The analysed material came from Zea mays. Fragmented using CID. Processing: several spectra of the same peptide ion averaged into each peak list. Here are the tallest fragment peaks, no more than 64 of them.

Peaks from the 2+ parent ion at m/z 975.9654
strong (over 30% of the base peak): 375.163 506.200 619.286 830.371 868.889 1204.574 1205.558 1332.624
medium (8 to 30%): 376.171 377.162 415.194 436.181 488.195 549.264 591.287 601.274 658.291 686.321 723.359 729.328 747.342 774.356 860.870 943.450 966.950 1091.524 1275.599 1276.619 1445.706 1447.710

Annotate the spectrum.
436.181: y3; 549.264: y4; 686.321: y5; 830.371: y7; 943.450: y8; 1204.574: y11; 1275.599: y12; 1332.624: y13; 1445.706: y14; 723.359: y14(2+); 868.889: y16(2+); 375.163: b3; 506.200: b4; 619.286: b5; 747.342: b7; 488.195: b4-18; 601.274: b5-18; 658.291: b6-18; 729.328: b7-18; 591.287: a5; 966.950: precursor-18(2+); 376.171: b3+i; 1205.558: y11+i; 1276.619: y12+i

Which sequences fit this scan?
TIC[+57.0215]MIGAGGFIGSHLC[+57.0215]EK
P(correct): 99%
Lower-ranked matches: n/a

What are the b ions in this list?
b3, b4, b5 and b7.